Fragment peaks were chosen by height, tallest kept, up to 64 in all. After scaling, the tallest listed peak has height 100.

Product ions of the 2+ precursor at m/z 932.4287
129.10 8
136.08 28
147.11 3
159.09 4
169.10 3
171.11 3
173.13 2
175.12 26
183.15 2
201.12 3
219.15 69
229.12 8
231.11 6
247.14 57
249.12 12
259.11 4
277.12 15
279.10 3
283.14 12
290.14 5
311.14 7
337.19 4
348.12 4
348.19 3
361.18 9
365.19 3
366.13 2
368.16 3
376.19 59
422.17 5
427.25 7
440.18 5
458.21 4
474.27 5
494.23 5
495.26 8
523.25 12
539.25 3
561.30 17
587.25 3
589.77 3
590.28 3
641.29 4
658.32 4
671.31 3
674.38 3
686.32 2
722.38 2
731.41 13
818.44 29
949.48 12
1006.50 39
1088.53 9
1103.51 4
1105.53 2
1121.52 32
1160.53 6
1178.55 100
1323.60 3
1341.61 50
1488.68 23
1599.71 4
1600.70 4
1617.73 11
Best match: FVEFYGN[Deamidated]GMSGLSLADR
Chance of being right: 0.99
Modified residues: deamidation on N7
Chemical formula: C83H122N20O27S
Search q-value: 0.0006
Measured neutral mass: 1862.843 Da
Peak identities:
* 175.12 = y1
* 290.14 = y2
* 361.18 = y3
* 474.27 = y4
* 561.30 = y5
* 674.38 = y6
* 731.41 = y7
* 818.44 = y8
* 949.48 = y9
* 1006.50 = y10
* 1121.52 = y11
* 1178.55 = y12
* 589.77 = y12++
* 1341.61 = y13
* 671.31 = y13++
* 1488.68 = y14
* 1617.73 = y15
* 247.14 = b2
* 376.19 = b3
* 523.25 = b4
* 686.32 = b5
* 1103.51 = y11-H2O
* 1160.53 = y12-H2O
* 1323.60 = y13-H2O
* 1599.71 = y15-H2O
* 1600.70 = y15-NH3
* 219.15 = a2
* 348.19 = a3
* 495.26 = a4
* 658.32 = a5
* 171.11 = int(GL)
* 173.13 = int(LS-CO)
* 201.12 = int(LS)
* 229.12 = int(VE)
* 249.12 = int(EF-CO)
* 259.11 = int(EF-H2O)
* 277.12 = int(EF)
* 283.14 = int(FY-CO)
* 311.14 = int(FY)
* 368.16 = int(FYG)
* 422.17 = int(EFY-H2O)
* 440.18 = int(EFY)
* 539.25 = int(VEFY)
* 136.08 = imm Y
* 590.28 = y12++ M+1

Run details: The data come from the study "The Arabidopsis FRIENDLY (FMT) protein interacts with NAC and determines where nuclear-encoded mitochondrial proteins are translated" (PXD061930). Sampled organism(s): Arabidopsis thaliana. The study asks which proteins are near the Arabidopsis FRIENDLY (FMT) protein during translation, using TurboID proximity labelling. Seedlings expressing Turbo-FMT or the Turbo-YFP control were labelled with biotin, with or without prior cycloheximide to block translation. Biotinylated proteins were purified and identified by LC-MS/MS. Conditions of this sample: material: seedlings; time: 8 days growth, 6 h biotin labelling; medium: liquid medium; extract: streptavidin-purified biotinylated proteins, on-bead trypsin digest. Protein digestion was performed with trypsin. Data were collected on Q Exactive Plus.